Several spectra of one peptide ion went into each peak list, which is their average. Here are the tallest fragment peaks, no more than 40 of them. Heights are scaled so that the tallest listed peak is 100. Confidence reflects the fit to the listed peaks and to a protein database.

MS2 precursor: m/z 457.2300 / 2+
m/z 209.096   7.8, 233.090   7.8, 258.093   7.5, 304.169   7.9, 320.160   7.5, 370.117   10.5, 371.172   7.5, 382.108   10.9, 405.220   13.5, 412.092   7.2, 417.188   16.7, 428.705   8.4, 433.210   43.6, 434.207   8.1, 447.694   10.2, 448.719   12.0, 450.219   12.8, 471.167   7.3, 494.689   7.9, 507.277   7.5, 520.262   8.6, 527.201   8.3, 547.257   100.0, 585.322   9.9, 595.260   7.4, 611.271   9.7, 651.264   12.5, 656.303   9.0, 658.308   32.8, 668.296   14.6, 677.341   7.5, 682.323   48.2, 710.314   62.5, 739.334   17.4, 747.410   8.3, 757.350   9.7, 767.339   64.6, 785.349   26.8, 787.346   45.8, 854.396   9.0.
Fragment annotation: b4 at 547.257 | b6 at 767.339 | b5 at 710.314 | a5 at 682.323 | b3 at 433.210 | y6-H2O at 739.334 | a3 at 405.220 | precursor-NH3++ at 448.719 | y6 at 757.350 | b3 isotope at 434.207 | b2 at 304.169
Top hit: RFENYGK
Confidence: very high
Alternatives: nothing close
Molecular formula: C41H60N12O12
Theoretical neutral mass: 912.4454 Da
Explained intensity: 53%
Bonds covered: 6 of 6

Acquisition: Species sampled: Zea mays. Method used for fragmentation: CID.